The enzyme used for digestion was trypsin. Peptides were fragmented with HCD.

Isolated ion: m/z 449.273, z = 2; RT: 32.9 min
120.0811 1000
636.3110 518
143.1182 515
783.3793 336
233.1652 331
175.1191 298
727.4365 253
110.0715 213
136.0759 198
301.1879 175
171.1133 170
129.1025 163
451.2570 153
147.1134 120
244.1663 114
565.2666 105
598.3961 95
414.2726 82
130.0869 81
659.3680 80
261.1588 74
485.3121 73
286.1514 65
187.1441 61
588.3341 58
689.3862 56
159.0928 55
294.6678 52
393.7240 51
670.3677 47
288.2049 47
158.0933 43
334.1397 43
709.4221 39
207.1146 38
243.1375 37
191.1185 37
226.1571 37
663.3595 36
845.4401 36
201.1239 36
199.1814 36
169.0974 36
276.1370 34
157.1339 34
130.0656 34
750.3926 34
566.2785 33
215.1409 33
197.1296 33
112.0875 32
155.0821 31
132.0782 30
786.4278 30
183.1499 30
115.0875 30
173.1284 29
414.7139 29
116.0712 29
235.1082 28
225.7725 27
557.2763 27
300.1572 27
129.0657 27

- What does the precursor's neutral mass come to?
  By the relation M = (m/z − 1.00728) × 2, M is 896.531 Da.

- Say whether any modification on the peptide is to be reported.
  No reportable modification.

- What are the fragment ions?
  129.1025 is y1-H2O; 130.0869 is y1-NH3; 143.1182 is a2; 147.1134 is y1; 171.1133 is b2; 226.1571 is y2-H2O; 244.1663 is y2; 300.1572 is b3; 301.1879 is y3; 414.2726 is y4; 485.3121 is y5; 598.3961 is y6; 709.4221 is y7-H2O; 727.4365 is y7

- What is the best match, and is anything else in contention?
  AVELALGPK
Posterior probability: 0.99

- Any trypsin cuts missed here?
  Zero missed sites.

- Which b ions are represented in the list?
  b2 and b3.

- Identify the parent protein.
  Amine oxidase domain-containing protein (CFC21_074902, A0A9R1KWR7), residues 486 to 494; the same sequence is also encoded elsewhere (other genes: 5).